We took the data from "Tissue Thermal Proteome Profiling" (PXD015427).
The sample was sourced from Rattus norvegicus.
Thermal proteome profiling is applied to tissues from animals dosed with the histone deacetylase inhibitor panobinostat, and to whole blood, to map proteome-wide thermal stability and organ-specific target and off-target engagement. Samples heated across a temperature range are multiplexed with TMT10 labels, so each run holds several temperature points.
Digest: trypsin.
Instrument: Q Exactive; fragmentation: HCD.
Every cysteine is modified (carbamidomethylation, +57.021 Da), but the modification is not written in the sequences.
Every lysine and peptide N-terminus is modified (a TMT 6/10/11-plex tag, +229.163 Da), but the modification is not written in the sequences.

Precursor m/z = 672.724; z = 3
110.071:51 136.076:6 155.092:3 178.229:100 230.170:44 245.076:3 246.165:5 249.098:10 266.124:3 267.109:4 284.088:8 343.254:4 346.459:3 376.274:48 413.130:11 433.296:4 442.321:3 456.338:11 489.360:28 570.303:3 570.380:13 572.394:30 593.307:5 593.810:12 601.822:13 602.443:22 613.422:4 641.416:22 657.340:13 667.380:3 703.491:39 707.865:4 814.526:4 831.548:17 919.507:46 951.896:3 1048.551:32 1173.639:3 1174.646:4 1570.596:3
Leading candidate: LLNAYDEHQTLLK
Estimated confidence: 99%
Modified residues: only the fixed ones | Formula: C86[13C]8H152N20[15N]2O26 | Theoretical neutral mass: 2015.1457 Da | Bond coverage: 11 of 12 | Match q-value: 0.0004 | Organism: Rattus norvegicus | Residues the ladder does not order: Y5-D6
Ion assignments: 376.27 y1; 489.36 y2; 602.44 y3; 703.49 y4; 831.55 y5; 343.25 b1; 456.34 b2; 570.38 b3; 641.42 b4; 919.51 b6; 1048.55 b7; 593.31 b8++; 657.34 b9++; 707.87 b10++; 814.53 y5-NH3; 613.42 a4; 245.08 DE internal; 249.10 EH-H2O internal; 266.12 HQ internal; 267.11 EH internal; 110.07 immonium H; 136.08 immonium Y; 230.17 cleaved tag